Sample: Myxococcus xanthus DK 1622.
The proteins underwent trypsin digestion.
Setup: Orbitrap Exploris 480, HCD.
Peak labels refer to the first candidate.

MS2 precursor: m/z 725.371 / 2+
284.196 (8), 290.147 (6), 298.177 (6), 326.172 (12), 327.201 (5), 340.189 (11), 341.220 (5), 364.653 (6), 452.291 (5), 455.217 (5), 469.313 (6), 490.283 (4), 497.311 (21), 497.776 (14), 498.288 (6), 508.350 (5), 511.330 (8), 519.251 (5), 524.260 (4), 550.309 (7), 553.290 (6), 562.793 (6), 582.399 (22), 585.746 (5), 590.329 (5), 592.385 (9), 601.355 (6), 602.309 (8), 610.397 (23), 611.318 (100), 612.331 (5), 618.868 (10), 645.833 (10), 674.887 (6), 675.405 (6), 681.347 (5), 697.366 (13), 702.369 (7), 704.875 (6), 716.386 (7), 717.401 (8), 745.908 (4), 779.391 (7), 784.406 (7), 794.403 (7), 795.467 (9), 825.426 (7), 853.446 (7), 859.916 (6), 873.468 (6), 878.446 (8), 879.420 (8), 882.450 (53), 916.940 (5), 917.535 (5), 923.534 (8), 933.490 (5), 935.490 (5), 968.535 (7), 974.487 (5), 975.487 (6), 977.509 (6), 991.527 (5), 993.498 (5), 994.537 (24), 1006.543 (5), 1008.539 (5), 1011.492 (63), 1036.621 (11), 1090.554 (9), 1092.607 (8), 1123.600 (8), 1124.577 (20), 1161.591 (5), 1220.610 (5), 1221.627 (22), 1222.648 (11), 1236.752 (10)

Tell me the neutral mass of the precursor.
A neutral mass of 1448.727 Da follows from (m/z − 1.00728) × 2.

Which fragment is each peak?
290.147 [y2], 298.177 [a3], 326.172 [b3], 340.189 [PLE internal], 455.217 [DPLE internal], 562.793 [y9(2+)], 602.309 [y10-H2O(2+)], 611.318 [y10(2+)], 697.366 [y5], 825.426 [y6], 882.450 [y7], 1011.492 [y8], 1124.577 [y9], 1221.627 [y10]

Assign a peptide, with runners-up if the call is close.
IDPLEGQFFIDR (almost certain)

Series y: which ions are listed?
y2, y5, y6, y7, y8, y9 and y10.